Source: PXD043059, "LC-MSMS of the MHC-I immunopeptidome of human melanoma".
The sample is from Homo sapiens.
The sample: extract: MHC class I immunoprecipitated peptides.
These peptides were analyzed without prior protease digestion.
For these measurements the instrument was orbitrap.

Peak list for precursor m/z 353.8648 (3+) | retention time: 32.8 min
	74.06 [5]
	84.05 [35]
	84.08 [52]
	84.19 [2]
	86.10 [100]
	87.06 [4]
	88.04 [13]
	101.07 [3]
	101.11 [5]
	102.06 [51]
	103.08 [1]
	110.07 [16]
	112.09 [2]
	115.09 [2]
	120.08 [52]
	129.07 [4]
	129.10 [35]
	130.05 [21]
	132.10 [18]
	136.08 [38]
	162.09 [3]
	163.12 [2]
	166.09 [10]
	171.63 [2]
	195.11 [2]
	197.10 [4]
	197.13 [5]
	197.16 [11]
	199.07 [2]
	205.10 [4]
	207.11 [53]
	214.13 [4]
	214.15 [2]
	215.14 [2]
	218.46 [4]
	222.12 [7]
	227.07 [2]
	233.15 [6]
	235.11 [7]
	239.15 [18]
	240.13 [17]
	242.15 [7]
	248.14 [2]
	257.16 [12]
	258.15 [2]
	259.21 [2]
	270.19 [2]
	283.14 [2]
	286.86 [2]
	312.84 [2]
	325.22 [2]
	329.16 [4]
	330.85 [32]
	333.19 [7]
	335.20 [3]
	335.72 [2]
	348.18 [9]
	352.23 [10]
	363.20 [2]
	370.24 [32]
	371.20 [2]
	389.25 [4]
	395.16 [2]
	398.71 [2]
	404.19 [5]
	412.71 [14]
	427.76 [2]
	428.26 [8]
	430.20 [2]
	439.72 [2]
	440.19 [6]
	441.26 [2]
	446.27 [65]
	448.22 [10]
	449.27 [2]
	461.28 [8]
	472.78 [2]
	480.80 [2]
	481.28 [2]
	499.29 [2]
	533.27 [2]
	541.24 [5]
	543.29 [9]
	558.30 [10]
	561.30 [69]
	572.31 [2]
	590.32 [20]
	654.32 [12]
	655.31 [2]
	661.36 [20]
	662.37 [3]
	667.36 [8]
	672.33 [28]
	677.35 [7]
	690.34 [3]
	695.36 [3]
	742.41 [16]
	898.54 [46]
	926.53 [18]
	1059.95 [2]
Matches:
1. KQLEDGRTL 99%
Molecular formula: C44H78N14O16
Calculated mass: 1058.5720 Da
Mass error: +0.5 ppm
Bonds covered: 7 of 8
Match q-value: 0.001
Precursor neutral mass: 1058.573 Da
Order not shown by the fragments: K1-Q2
Assigned peaks:
mz,ion
74.06,immonium T
84.05,immonium E-H2O
84.08,immonium K-NH3
86.10,immonium L/I
88.04,immonium D
101.07,immonium Q
101.11,a1
102.06,immonium E
112.09,immonium R-NH3
120.08,b2-H2O^2
132.10,y1
214.13,internal-GR
214.15,internal-QL-CO
215.14,y2-H2O
233.15,y2
239.15,b2-H2O
240.13,b2-NH3
242.15,internal-QL
257.16,b2
329.16,internal-DGR
352.23,b3-H2O
370.24,b3
389.25,y3
428.26,y4-H2O
430.20,internal-DGRT
446.27,y4
499.29,b4
543.29,y5-H2O
561.30,y5
672.33,y6-H2O
690.34,y6